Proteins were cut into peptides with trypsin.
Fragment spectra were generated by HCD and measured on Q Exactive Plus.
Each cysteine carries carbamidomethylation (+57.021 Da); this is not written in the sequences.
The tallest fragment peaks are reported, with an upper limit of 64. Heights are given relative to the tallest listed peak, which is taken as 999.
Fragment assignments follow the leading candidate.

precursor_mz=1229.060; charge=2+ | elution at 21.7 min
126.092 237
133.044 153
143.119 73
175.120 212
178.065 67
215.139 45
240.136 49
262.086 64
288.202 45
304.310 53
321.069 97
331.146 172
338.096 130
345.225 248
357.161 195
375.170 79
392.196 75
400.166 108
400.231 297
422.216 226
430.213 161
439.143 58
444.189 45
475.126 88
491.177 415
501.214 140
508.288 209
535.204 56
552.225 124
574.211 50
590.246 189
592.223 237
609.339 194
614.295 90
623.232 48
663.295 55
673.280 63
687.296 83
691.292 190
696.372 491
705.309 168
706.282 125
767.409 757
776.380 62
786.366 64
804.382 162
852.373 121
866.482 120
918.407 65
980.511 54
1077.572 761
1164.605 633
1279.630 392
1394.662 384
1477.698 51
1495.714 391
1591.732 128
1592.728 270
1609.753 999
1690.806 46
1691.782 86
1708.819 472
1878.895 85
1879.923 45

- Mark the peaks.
    1609.75 y15
  1077.57 y10
  767.41 y7
  1164.61 y11
  696.37 y6
  1708.82 y16
  1279.63 y12
  1495.71 y14
  1394.66 y13
  1592.73 y15-NH3
  345.23 y3
  175.12 y1
  508.29 y4
  357.16 b3-H2O
  609.34 y5
  133.04 immonium C(cam)
  1591.73 y15-H2O
  866.48 y8
  321.07 internal CC
  1691.78 y16-NH3
  375.17 b3
  262.09 internal TC
  535.20 b4
  980.51 y9
  1477.70 y14-H2O
  1690.81 y16-H2O
  215.14 b2
  288.20 y2

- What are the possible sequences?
  ITCCK(+86.00)VNTDDSPNVASTYGIR
Estimated probability: 0.99